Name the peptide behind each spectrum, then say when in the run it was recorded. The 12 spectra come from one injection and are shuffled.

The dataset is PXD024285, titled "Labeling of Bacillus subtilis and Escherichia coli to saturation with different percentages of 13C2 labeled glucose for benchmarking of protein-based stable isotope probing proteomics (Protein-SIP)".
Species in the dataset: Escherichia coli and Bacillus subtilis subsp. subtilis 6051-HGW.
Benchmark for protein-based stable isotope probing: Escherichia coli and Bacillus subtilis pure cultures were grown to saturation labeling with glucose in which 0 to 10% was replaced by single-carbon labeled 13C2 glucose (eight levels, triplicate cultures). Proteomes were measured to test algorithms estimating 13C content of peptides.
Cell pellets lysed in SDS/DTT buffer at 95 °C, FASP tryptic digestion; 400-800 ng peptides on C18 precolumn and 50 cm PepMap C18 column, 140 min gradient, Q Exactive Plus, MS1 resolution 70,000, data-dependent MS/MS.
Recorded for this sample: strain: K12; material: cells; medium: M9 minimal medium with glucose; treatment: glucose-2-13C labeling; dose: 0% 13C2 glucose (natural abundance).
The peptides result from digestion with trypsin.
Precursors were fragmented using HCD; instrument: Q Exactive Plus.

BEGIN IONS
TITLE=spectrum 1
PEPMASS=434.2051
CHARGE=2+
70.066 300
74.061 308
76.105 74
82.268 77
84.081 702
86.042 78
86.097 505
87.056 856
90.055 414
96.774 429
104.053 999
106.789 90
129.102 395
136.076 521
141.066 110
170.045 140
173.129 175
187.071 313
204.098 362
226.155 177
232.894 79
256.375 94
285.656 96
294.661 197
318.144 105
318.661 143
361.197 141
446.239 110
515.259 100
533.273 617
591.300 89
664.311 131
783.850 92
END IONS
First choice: KPGYSMNA, probability 99%
What each peak is:
70.066,imm(P)
84.081,imm(K-NH3)
87.056,imm(N)
90.055,y1
104.053,imm(M)
136.076,imm(Y)
187.071,y2-NH3
204.098,y2
226.155,b2
318.144,int(PGY)
446.239,b4
515.259,b5-H2O
533.273,b5
664.311,b6
Elution time: 46.5 minutes

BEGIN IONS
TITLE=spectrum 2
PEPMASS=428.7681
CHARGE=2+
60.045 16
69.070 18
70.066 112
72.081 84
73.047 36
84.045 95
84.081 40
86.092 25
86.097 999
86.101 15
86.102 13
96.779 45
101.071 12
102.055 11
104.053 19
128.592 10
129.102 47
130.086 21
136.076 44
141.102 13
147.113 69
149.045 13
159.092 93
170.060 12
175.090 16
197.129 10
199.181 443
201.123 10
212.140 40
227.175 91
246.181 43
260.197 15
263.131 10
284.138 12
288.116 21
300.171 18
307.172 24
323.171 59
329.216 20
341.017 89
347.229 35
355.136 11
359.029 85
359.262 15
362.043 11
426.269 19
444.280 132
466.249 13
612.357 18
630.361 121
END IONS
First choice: IIWPTVK, probability 99%
What each peak is:
70.066,imm(P)
72.081,imm(V)
84.081,imm(K-NH3)
86.097,imm(L/I)
129.102,y1-H2O
130.086,y1-NH3
147.113,y1
159.092,imm(W)
199.181,a2
201.123,int(TV)
227.175,b2
246.181,y2
284.138,int(WP)
300.171,int(IW)
307.172,y5-NH3++
329.216,y3-H2O
347.229,y3
426.269,y4-H2O
444.280,y4
630.361,y5
Elution time: 83.8 minutes

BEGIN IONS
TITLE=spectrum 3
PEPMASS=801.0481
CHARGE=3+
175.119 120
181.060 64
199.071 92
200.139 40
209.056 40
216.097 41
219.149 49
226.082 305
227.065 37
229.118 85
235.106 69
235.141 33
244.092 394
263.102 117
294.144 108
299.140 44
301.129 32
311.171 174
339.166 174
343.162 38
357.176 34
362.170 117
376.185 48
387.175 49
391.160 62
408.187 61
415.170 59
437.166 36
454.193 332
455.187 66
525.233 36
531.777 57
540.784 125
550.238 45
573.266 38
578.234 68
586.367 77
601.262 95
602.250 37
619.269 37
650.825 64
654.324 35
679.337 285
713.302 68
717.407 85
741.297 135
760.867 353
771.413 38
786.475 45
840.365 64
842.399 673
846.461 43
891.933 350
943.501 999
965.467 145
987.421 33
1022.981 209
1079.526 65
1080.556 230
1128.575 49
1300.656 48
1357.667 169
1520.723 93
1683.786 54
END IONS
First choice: ENIDFVYYGGYHPEMGQILR, probability 99%
What each peak is:
175.119,y1
216.097,a2
226.082,b2-H2O
227.065,b2-NH3
229.118,int(ID)
235.106,int(DF-CO)
244.092,b2
263.102,int(DF)
301.129,int(YH)
339.166,b3-H2O
343.162,int(NID)
357.176,b3
362.170,int(DFV)
376.185,int(IDF)
415.170,int(GGYH)
454.193,b4-H2O
525.233,int(DFVY)
531.777,y9-H2O++
540.784,y9++
573.266,int(FVYY)
586.367,y5
601.262,b5-H2O
602.250,b5-NH3
619.269,b5
650.825,y11++
679.337,y12++
717.407,y6
760.867,y13++
842.399,y14++
891.933,y15++
943.501,y8
965.467,y16++
1022.981,y17++
1079.526,y18++
1080.556,y9
1357.667,y12
1520.723,y13
1683.786,y14
Elution time: 121.5 minutes

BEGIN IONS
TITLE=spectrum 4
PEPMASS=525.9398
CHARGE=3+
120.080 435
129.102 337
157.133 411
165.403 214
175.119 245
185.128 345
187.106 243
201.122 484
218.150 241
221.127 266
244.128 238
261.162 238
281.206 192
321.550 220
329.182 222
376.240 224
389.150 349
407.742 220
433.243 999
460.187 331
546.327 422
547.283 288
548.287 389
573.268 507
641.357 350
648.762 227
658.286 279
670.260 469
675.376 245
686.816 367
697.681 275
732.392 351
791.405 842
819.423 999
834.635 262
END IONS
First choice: LALC(cam)DIASGEISQAK, probability 99%
What each peak is:
129.102,y1-H2O
157.133,a2
185.128,b2
201.122,y2-NH3
218.150,y2
329.182,y3-NH3
389.150,int(LC(cam)D)
433.243,y4
460.187,int(ALC(cam)D)
546.327,y5
573.268,b5
675.376,y6
732.392,y7
819.423,y8
Elution time: 88.7 minutes

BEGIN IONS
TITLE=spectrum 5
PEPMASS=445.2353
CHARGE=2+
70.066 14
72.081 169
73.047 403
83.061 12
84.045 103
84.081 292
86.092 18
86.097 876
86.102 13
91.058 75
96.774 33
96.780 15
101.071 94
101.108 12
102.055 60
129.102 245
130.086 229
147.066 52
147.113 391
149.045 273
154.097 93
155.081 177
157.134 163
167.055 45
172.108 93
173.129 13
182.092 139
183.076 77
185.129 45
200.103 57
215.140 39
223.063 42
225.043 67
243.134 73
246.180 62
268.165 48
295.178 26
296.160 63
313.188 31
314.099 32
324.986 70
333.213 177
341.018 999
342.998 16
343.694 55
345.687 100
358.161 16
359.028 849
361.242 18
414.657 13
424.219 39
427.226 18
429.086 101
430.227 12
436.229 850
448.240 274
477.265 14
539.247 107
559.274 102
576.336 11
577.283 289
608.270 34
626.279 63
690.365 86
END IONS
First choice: QALEDSVK, probability 99%
What each peak is:
72.081,imm(V)
84.045,imm(E-H2O)
84.081,imm(K-NH3)
86.097,imm(L/I)
101.071,a1
101.108,imm(K)
102.055,imm(E)
129.102,y1-H2O
130.086,y1-NH3
147.113,y1
157.134,int(AL-CO)
172.108,a2
182.092,b2-H2O
183.076,b2-NH3
185.129,int(AL)
200.103,b2
215.140,int(LE-CO)
243.134,int(LE)
246.180,y2
295.178,b3-H2O
296.160,b3-NH3
313.188,b3
333.213,y3
345.687,y6++
358.161,int(LED)
424.219,b4-H2O
430.227,y4-H2O
436.229,precursor-H2O++
448.240,y4
539.247,b5-H2O
559.274,y5-H2O
577.283,y5
626.279,b6-H2O
690.365,y6
Elution time: 46.6 minutes

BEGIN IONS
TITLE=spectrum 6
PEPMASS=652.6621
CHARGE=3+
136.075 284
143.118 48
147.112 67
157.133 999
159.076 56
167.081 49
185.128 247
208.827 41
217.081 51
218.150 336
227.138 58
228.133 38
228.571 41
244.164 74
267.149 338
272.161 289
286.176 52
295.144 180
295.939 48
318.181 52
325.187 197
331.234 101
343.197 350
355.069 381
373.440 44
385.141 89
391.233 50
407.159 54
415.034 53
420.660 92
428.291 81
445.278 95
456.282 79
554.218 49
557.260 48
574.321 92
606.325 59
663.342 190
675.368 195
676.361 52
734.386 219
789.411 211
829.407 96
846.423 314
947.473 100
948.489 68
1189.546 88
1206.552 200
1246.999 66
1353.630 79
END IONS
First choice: AITGIFFGSDTGNTENIAK, probability 99%
What each peak is:
147.112,y1
157.133,a2
159.076,int(TG)
185.128,b2
217.081,int(DT)
218.150,y2
228.133,int(NI)
267.149,int(FF-CO)
272.161,int(ITG)
286.176,b3
295.144,int(FF)
318.181,int(GIF)
325.187,b4-H2O
331.234,y3
343.197,b4
407.159,int(FGSD)
445.278,y4
456.282,b5
574.321,y5
675.368,y6
789.411,y7
829.407,y8-NH3
846.423,y8
947.473,y9
1189.546,y12-NH3
1206.552,y12
1353.630,y13
Elution time: 112.5 minutes

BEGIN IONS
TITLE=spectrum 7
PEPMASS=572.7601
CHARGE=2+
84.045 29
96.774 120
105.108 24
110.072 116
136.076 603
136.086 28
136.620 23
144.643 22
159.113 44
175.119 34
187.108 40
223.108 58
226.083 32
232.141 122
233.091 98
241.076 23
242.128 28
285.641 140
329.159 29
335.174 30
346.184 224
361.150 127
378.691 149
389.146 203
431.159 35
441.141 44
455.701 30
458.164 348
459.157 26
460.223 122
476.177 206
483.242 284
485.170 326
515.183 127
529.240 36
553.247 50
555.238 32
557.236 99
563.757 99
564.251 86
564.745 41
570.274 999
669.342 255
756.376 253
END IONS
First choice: (pyro)-QNYSVSHNGR, probability 99%
What each peak is:
84.045,a1
110.072,imm(H)
136.076,imm(Y)
159.113,int(SV-CO)
175.119,y1
187.108,int(SV)
226.083,b2
232.141,y2
285.641,y5++
329.159,y3-NH3
335.174,y6++
346.184,y3
361.150,a3
378.691,y7++
389.146,b3
458.164,b4-H2O
460.223,y8++
476.177,b4
483.242,y4
553.247,y5-NH3
557.236,b5-H2O
563.757,precursor-H2O++
564.251,precursor-NH3++
570.274,y5
669.342,y6
756.376,y7
Elution time: 42.4 minutes

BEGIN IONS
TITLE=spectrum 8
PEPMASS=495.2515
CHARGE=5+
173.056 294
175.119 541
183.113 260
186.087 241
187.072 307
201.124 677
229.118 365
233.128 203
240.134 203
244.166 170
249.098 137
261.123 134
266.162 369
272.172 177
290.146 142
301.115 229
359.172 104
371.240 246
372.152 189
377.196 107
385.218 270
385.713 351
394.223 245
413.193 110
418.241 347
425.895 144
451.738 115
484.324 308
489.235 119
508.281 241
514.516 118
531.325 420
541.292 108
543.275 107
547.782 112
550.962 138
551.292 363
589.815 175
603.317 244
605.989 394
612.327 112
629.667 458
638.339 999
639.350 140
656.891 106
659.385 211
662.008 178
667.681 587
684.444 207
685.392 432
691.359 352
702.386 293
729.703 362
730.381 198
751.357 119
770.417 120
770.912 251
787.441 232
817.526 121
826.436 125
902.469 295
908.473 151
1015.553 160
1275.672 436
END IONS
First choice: GDIDANAFQHKPYLDQQLKDR, probability 99%
What each peak is:
173.056,b2
175.119,y1
186.087,int(AN)
187.072,int(DA)
201.124,int(DI-CO)
229.118,int(DI)
233.128,int(PY-CO)
261.123,int(PY)
266.162,int(HK)
290.146,y2
301.115,int(DAN)
372.152,int(DQQ)
385.218,y6-H2O++
385.713,y6-NH3++
394.223,y6++
413.193,int(FQH)
418.241,y3
425.895,y10+++
451.738,y7++
489.235,int(PYLD)
508.281,y8++
531.325,y4
541.292,int(FQHK)
589.815,y9++
605.989,y14+++
629.667,y15+++
638.339,y10++
659.385,y5
667.681,y16+++
691.359,y17+++
702.386,y11++
729.703,y18+++
770.417,y6-NH3
770.912,y12++
787.441,y6
826.436,y13-NH3++
902.469,y7
908.473,y14++
1015.553,y8
1275.672,y10
Elution time: 120.8 minutes

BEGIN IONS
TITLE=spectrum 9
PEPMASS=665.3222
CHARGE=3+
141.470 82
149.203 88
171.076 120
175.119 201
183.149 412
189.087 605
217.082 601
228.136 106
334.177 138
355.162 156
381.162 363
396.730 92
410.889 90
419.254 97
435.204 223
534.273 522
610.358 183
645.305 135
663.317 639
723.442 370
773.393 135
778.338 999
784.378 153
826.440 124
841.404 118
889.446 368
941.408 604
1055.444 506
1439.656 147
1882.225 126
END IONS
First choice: SEPIKGDVLNYDEVMER, probability 99%
What each peak is:
175.119,y1
189.087,a2
217.082,b2
228.136,int(LN)
381.162,y6-NH3++
435.204,y3
534.273,y4
610.358,int(PIKGDV)
645.305,y5-H2O
663.317,y5
778.338,y6
784.378,y13++
826.440,b8
889.446,y15++
941.408,y7
1055.444,y8
1439.656,y12
Elution time: 111.1 minutes

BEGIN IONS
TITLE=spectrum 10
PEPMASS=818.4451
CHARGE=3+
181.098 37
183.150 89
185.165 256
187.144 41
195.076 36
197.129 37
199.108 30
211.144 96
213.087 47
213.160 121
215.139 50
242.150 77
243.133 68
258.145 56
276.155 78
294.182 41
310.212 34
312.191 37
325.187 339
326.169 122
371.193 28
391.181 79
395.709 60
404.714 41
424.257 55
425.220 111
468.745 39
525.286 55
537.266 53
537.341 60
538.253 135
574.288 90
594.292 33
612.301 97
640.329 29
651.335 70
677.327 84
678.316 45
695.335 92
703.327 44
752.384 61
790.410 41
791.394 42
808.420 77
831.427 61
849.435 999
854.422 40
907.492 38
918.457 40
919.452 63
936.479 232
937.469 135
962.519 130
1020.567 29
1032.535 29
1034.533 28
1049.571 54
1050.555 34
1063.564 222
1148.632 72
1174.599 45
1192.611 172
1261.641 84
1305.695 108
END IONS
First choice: VIPLNPDGTLQLETLPTLFDEK, probability 99%
What each peak is:
181.098,int(PT-H2O)
183.150,int(IP-CO)
185.165,a2
187.144,int(TL-CO)
197.129,int(TL-H2O)
199.108,int(PT)
211.144,int(IP)
213.087,int(PD)
213.160,b2
215.139,int(TL)
242.150,int(LQ)
243.133,int(LE)
258.145,y2-H2O
276.155,y2
294.182,int(TLP-H2O)
310.212,b3
312.191,int(TLP)
325.187,int(PLN)
326.169,y5++
371.193,int(QLE)
391.181,y3
425.220,y7++
537.266,int(PLNPD)
537.341,b5
538.253,y4
574.288,int(PTLFD)
594.292,int(PLNPDG)
612.301,int(PDGTLQ)
651.335,y5
703.327,int(PTLFDE)
752.384,y6
831.427,y7-H2O
849.435,y7
907.492,b9
962.519,y8
1020.567,b10
1063.564,y9
1148.632,b11
1174.599,y10-H2O
1192.611,y10
1305.695,y11
Elution time: 123.5 minutes

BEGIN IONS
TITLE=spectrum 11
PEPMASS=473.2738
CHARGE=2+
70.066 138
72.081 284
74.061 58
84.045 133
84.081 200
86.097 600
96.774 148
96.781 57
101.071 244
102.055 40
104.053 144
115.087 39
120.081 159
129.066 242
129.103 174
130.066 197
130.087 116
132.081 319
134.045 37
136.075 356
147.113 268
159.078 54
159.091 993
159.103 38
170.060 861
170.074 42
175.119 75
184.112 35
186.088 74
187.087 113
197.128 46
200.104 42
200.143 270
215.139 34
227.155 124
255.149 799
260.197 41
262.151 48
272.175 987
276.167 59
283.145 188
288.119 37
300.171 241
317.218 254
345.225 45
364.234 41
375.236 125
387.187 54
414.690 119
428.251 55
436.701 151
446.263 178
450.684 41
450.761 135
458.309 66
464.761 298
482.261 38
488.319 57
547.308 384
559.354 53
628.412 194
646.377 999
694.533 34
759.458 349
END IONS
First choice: WLVTEGLK, probability 99%
What each peak is:
72.081,imm(V)
74.061,imm(T)
84.045,imm(E-H2O)
84.081,imm(K-NH3)
86.097,imm(L/I)
102.055,imm(E)
129.103,y1-H2O
130.087,y1-NH3
147.113,y1
159.091,imm(W)
260.197,y2
272.175,a2
288.119,int(TEG)
300.171,b2
317.218,y3
387.187,int(VTEG)
428.251,y4-H2O
446.263,y4
464.761,precursor-NH3++
547.308,y5
646.377,y6
759.458,y7
Elution time: 84.4 minutes

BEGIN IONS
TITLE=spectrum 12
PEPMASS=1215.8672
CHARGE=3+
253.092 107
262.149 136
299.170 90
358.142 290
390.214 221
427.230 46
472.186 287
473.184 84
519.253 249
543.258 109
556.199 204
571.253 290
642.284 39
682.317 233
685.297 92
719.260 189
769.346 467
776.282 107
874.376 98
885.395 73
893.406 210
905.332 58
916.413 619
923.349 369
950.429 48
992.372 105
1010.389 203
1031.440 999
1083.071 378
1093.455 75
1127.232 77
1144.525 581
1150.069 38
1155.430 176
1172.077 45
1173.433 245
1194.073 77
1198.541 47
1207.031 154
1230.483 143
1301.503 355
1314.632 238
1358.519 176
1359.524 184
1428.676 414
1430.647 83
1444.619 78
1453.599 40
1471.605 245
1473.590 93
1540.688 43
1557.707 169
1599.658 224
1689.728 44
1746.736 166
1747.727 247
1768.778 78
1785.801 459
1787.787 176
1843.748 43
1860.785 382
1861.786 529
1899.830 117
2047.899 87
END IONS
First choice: HDTSDYGFSYGAGLQFNPMENVALDFSYEQSR, probability 99%
What each peak is:
253.092,b2
262.149,y2
299.170,int(GLQ)
358.142,int(PME)
390.214,y3
472.186,int(NPME)
519.253,y4
556.199,b5
571.253,int(PMENV)
682.317,y5
719.260,b6
769.346,y6
776.282,b7
893.406,y15++
905.332,b8-H2O
916.413,y7
923.349,b8
950.429,y16++
992.372,b9-H2O
1010.389,b9
1031.440,y8
1144.525,y9
1155.430,b10-H2O
1173.433,b10
1198.541,y10-NH3
1230.483,b11
1301.503,b12
1314.632,y11
1358.519,b13
1359.524,b13 isotope
1428.676,y12
1453.599,b14-H2O
1471.605,b14
1540.688,y13-NH3
1557.707,y13
1599.658,b15
1746.736,b16
1747.727,b16 isotope
1768.778,y15-NH3
1785.801,y15
1843.748,b17-NH3
1860.785,b17
1861.786,b17 isotope
1899.830,y16
Elution time: 123.4 minutes